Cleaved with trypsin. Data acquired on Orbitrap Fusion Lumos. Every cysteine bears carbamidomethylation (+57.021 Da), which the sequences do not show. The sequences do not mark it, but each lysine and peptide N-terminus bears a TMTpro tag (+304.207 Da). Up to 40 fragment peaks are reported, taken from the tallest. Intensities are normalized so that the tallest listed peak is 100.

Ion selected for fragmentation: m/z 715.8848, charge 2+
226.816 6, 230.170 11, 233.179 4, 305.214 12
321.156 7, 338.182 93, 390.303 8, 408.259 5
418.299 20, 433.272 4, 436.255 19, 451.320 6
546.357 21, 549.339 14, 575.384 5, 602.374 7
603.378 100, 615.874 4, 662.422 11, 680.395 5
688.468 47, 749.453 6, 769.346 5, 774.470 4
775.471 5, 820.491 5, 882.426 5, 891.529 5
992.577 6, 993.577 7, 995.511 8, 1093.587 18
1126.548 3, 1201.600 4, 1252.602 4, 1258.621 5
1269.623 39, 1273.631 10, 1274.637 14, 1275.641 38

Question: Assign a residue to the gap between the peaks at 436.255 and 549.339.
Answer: The spacing of 113.084 matches leucine or isoleucine (L/I), whose residue mass is 113.084.

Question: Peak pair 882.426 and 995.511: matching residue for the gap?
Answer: Gap: 113.085 | Match: leucine or isoleucine (L/I) | Residue mass: 113.084

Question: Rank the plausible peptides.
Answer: MIISAASDYR (99%)

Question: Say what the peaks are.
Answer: {"338.182": "y2", "769.346": "y7", "882.426": "y8", "995.511": "y9", "436.255": "b1", "549.339": "b2", "662.422": "b3", "749.453": "b4", "820.491": "b5", "891.529": "b6", "1093.587": "b8", "321.156": "y2-NH3", "408.259": "a1", "305.214": "tag ion"}

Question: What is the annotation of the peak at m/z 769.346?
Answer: Identity of m/z 769.346: y7 - the last 7 residues (SAASDYR), charge 1+.

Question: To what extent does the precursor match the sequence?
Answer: From the calculated m/z, 715.8853, an error of -0.7 ppm follows.